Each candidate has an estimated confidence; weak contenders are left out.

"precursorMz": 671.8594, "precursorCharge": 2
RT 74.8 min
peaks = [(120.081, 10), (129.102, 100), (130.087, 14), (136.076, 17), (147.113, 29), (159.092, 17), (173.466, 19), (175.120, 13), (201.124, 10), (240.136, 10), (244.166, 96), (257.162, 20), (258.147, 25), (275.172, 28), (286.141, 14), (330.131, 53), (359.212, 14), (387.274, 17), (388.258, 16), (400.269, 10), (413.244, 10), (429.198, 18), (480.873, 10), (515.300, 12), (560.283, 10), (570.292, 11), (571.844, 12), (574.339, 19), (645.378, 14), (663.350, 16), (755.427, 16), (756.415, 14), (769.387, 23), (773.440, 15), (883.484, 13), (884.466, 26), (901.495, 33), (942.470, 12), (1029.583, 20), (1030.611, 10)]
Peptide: (+27.99)-GDIKQQAWIQK (0.90)
Modified residues: formylation on the N-terminus; Formula: C60H95N17O18; Bonds covered: 9 of 10; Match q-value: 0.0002; Taxon: Homo sapiens
Explained peaks: y1-H2O (129.102) | y7 (901.495) | y1 (147.113) | y2 (275.172) | y7-NH3 (884.466) | y2-NH3 (258.147) | b7 (769.387) | y2-H2O (257.162) | y8 (1029.583) | y4 (574.339) | imm. W (159.092) | precursor-NH3 2+ (663.350) | y3 (388.258) | y6 (773.440) | y1-NH3 (130.087) | a3 (286.141) | y5 (645.378) | y6-NH3 (756.415) | y8 2+ (515.300) | y9 2+ (571.844) | b5 (570.292)

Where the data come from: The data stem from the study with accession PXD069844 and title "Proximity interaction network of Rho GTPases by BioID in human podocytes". The biological source of the sample is Homo sapiens. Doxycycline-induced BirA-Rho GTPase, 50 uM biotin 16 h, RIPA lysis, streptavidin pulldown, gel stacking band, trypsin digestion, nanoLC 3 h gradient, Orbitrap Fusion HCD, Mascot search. Conditions of this sample: material: immortalized podocytes, streptavidin pulldown; treatment: BioID bait Cdc42; genotype: wild type. Protein digestion was performed with trypsin. For these measurements the instrument was Orbitrap Fusion.